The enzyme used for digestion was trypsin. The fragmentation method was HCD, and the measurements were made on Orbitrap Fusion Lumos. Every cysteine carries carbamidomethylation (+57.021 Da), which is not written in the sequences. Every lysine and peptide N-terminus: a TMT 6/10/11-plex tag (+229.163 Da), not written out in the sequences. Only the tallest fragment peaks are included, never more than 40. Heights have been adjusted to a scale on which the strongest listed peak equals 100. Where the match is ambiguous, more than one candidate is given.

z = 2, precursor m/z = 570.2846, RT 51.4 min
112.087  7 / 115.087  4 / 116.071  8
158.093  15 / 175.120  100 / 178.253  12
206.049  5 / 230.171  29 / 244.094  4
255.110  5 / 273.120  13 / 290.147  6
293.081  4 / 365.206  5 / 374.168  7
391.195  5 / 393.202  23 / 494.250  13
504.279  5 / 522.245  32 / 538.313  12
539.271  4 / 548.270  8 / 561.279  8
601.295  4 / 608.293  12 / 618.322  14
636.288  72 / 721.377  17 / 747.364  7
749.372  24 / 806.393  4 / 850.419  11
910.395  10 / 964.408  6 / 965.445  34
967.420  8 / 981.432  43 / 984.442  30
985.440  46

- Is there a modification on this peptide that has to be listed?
  Yes, the peptide has dioxidation on M1.

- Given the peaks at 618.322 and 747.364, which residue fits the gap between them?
  Gap 129.042: glutamate (E), residue mass 129.043.

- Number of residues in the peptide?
  The peptide is 7 residues long.

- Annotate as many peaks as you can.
  y1 = 175.12; y2 = 290.15; y3 = 391.20; y4 = 504.28; y5 = 618.32; y6 = 747.36; b1 = 393.20; b2 = 522.25; b3 = 636.29; b4 = 749.37; b5 = 850.42; b6 = 965.45; y1-NH3 = 158.09; y2-NH3 = 273.12; y3-NH3 = 374.17; y5-NH3 = 601.30; a1 = 365.21; a2 = 494.25; a3 = 608.29; a4 = 721.38; parent-H2O 2+ = 561.28; EN internal = 244.09; R-NH3 immonium = 112.09; tag ion = 230.17

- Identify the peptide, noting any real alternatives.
  M[Dioxidation]ENLTDR
P(correct): 90%
Lower-ranked matches: n/a

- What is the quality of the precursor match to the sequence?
  Theory gives m/z 570.2818; the error is then +4.8 ppm.

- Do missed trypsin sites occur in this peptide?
  Zero.